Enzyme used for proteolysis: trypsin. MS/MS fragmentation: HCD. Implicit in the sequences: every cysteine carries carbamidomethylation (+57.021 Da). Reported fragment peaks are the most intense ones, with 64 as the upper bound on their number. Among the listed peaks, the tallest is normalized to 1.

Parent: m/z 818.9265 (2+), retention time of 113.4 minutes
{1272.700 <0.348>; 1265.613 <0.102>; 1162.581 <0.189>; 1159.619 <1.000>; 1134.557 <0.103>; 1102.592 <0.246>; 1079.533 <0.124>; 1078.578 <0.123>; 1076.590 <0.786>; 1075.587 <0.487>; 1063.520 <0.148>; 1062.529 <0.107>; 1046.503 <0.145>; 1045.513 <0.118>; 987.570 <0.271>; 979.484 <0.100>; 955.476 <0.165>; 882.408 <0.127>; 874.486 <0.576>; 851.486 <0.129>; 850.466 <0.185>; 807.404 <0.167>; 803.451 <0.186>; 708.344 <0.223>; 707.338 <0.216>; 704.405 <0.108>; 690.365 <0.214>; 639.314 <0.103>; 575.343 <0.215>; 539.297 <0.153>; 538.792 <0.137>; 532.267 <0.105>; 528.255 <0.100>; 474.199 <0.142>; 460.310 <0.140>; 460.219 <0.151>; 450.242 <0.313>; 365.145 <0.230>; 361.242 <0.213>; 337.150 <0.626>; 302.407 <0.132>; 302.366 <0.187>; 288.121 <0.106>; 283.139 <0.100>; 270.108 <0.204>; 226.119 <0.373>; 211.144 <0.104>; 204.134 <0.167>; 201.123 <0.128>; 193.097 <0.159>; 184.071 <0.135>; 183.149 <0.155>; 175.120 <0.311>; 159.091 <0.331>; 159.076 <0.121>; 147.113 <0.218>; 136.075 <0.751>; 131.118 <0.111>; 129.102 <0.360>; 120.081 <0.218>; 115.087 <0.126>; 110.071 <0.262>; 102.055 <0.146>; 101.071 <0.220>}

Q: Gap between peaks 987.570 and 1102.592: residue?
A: The gap amounts to 115.022; the matching residue is aspartate (D) at residue mass 115.027.

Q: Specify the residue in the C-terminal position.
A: K (lysine).

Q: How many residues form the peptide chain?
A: Residues: 16.

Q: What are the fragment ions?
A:
147.113,y1
361.242,y3
460.310,y4
575.343,y5
690.365,y6
803.451,y7
874.486,y8
987.570,y9
1102.592,y10
1159.619,y11
1272.700,y12
365.145,b4
129.102,y1-H2O
184.071,b3-H2O
460.219,b5-H2O
337.150,a4
136.075,imm. Y

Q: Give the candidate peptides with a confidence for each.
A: GSGYLGDIAIDDVTLK, confident
Likely also present: ASEWVQQVSGLMDGK (2+, m/z 817.90): b2 159.076, y2 204.134, b3 288.121, b4 474.199, y7 707.338, y10 1062.529